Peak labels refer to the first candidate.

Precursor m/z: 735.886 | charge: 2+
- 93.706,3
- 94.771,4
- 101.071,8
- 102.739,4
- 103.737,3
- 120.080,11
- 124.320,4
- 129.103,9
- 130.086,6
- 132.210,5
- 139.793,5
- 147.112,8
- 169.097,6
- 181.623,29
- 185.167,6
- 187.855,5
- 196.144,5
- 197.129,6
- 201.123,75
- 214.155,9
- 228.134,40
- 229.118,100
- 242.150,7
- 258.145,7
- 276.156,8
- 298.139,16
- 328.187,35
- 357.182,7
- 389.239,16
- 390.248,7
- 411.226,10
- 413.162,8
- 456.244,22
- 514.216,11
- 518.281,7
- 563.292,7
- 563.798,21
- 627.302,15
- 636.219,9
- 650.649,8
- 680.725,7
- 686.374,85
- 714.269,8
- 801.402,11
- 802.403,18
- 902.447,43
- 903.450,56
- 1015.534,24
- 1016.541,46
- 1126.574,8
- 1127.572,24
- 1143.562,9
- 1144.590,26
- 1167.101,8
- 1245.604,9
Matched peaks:
y1: 147.112
y2: 276.156
y3: 389.239
y4: 518.281
y6: 686.374
y7: 801.402
y8: 902.447
y9: 1015.534
b2: 229.118
b3: 328.187
b4: 456.244
y1-H2O: 129.103
y1-NH3: 130.086
y2-H2O: 258.145
y10-NH3: 1126.574
y10-H2O^2: 563.292
a2: 201.123
int(PA): 169.097
int(QI-CO): 214.155
int(VQ): 228.134
int(QI): 242.150
int(PAE): 298.139
int(PAEI): 411.226
imm(Q): 101.071
Assignment: DLVQITDPAEIEK
Estimated probability: 99%
Formula: C64H107N15O24
Monoisotopic mass: 1469.7613 Da
Explained intensity: 60%
Backbone bonds with an ion: 10 of 12
Protein match: Glutamyl-tRNA(Gln) amidotransferase subunit B, chloroplastic/mitochondrial (GATB, Q9FV81)
Location: 482-494
Organism: Arabidopsis thaliana
Observed mass: 1469.757 Da

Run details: The sample was prepared from Arabidopsis thaliana. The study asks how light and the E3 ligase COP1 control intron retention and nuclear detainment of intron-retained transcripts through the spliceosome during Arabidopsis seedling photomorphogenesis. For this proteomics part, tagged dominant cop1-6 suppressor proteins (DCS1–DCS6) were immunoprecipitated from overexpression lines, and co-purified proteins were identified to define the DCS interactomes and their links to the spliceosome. The sample: genotype: DCS1 overexpression (YFP tag); treatment: immunoprecipitation bait DCS1 (YFP tag). The proteins underwent trypsin digestion. Acquisition: HCD on Orbitrap Fusion.